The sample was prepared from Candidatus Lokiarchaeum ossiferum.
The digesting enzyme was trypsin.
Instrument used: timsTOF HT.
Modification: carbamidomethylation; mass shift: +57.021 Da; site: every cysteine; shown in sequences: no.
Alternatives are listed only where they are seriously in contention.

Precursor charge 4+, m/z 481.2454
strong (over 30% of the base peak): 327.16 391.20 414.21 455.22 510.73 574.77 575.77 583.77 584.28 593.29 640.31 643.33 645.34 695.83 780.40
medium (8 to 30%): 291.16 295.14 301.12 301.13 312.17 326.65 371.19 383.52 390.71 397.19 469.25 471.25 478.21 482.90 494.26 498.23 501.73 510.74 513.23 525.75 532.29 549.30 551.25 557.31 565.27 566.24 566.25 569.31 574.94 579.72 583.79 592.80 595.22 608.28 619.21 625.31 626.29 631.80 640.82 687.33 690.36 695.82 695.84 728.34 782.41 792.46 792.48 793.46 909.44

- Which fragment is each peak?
  y2 (312.17); y6 (780.40); y7 (909.44); y7++ (455.22); y9++ (583.77); b2 (301.13); b3 (414.21); b5 (643.33); b10++ (640.31); y8-NH3++ (510.74); y9-H2O++ (574.77); y11-NH3++ (695.83); b3-NH3 (397.19); b4-NH3 (498.23); b5-H2O (625.31); b5-NH3 (626.29); b10-NH3++ (631.80)

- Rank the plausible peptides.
  1. WNITQLEQEHSMLHR - 90%

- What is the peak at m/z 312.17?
  m/z 312.17: y2, the last 2 residues (HR), charge 1+.